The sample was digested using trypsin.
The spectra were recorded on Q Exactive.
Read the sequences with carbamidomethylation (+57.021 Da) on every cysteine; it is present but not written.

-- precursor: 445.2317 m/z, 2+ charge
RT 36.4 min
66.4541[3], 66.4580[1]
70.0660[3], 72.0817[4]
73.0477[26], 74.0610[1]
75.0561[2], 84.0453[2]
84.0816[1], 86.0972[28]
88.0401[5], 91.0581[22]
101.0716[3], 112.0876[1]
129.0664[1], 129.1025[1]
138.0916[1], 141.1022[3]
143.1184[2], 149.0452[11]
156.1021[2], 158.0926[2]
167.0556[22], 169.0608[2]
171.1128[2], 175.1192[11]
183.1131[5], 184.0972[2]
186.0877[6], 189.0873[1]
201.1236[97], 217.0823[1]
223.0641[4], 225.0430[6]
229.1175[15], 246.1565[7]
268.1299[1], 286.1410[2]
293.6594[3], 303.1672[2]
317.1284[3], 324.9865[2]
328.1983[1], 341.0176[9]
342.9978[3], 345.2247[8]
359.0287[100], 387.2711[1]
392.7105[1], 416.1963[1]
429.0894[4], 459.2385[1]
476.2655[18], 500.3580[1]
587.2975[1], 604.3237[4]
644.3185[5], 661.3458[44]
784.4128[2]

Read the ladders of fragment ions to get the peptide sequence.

With m/z 445.2317 and charge 2+, the precursor has a neutral mass of 888.449 Da.

Series: y; read from: C-terminus; start: water plus a proton (19.018):
y1 175.1192: +156.1014 = R
y2 246.1565: +71.0373 = A
y3 345.2247: +99.0682 = V
y4 476.2655: +131.0408 = M
y5 604.3237: +128.0582 = Q
y6 661.3458: +57.0221 = G
From the last y ion to the whole peptide (MH+): 228.11 = perhaps D + L/I, or E + V, or M + P (order unknown)

b ladder from the N-terminus, baseline proton = 1.007:
b2 229.1175: +228.1102 = perhaps D + L/I, or E + V, or M + P (order unknown)
b3 286.1410: +57.0235 = G

Reading, N- to C-terminus: [228.1102]GQMVAR (unresolved stretches are given as masses).

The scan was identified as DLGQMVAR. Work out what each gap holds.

DL accounts for the 228.1102 gap (calc. 228.111).
Whole peptide: calculated 888.449 Da, measured 888.449.

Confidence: almost certain, 99%
Ion assignments: 175.1192 y1; 246.1565 y2; 345.2247 y3; 476.2655 y4; 604.3237 y5; 661.3458 y6; 229.1175 b2; 286.1410 b3; 158.0926 y1-NH3; 328.1983 y3-NH3; 459.2385 y4-NH3; 587.2975 y5-NH3; 268.1299 b3-H2O; 88.0401 a1; 201.1236 a2; 143.1184 int(LG-CO); 171.1128 int(LG); 186.0877 int(GQ); 317.1284 int(GQM); 416.1963 int(GQMV); 72.0817 imm. V; 84.0453 imm. Q-NH3; 86.0972 imm. L/I; 101.0716 imm. Q; 112.0876 imm. R-NH3